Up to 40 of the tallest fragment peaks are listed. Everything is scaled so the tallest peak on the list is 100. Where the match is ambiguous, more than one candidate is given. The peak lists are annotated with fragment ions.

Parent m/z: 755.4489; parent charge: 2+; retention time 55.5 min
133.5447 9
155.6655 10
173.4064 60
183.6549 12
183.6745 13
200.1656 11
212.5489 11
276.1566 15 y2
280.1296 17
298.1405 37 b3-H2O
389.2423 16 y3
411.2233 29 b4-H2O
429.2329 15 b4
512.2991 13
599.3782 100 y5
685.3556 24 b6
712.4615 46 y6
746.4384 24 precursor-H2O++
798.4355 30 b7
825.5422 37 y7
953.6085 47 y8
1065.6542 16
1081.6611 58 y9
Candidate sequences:
1. [Formyl]-ISSIQQLLPLLEK [90%]
Monoisotopic mass: 1508.8814 Da
Bond coverage: 7 of 12
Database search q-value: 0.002
Taxon: Ferrimicrobium acidiphilum
Residues the ladder does not order: I1-I4, P9-L10, E12-K13

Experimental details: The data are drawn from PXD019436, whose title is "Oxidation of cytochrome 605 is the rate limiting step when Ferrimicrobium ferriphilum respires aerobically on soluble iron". Organism: Ferrimicrobium acidiphilum DSM 19497. Sample conditions: strain: DSM 19497; material: cells. Digested with trypsin. Peptides were fragmented with HCD and the spectra were recorded on Orbitrap Fusion.